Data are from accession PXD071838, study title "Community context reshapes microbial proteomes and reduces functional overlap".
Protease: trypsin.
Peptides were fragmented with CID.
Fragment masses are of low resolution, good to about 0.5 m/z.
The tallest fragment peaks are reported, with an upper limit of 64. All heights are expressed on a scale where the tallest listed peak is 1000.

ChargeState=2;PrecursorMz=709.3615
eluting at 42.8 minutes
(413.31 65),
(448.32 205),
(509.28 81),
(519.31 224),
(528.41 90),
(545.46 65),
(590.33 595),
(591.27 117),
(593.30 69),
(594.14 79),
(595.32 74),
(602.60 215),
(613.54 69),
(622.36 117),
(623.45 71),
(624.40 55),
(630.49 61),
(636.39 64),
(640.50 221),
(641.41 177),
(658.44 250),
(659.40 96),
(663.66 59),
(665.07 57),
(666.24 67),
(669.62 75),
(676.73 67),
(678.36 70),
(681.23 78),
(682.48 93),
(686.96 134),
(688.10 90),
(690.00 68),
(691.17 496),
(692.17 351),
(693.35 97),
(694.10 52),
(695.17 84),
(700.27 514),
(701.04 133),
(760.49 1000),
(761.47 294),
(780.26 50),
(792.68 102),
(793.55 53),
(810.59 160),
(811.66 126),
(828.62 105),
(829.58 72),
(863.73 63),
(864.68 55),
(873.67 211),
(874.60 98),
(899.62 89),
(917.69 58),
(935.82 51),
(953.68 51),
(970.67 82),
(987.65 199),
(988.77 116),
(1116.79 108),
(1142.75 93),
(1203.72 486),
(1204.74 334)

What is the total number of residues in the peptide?
14 residues.

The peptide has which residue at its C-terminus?
Lysine (K).

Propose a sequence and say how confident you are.
* TLSENIGIAAGDEK, confident

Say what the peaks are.
  413.31 b4-H2O
  448.32 y4
  519.31 y5
  528.41 b5-NH3
  545.46 b5
  590.33 y6
  591.27 y6 isotope
  602.60 y12^2
  630.49 a6
  640.50 b6-H2O
  658.44 b6
  659.40 b6 isotope
  700.27 precursor-H2O^2
  760.49 y8
  761.47 y8 isotope
  810.59 b8-H2O
  828.62 b8
  829.58 b8 isotope
  873.67 y9
  874.60 y9 isotope
  899.62 b9
  953.68 b10-NH3
  970.67 b10
  987.65 y10
  988.77 y10 isotope
  1116.79 y11
  1142.75 b12
  1203.72 y12
  1204.74 y12 isotope

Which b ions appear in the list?
b5, b6, b8, b9, b10 and b12.

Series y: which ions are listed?
y4, y5, y6, y8, y9, y10, y11 and y12.

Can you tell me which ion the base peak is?
You are looking at y8 at m/z 760.49, which corresponds to the last 8 residues (GIAAGDEK), charge 1+.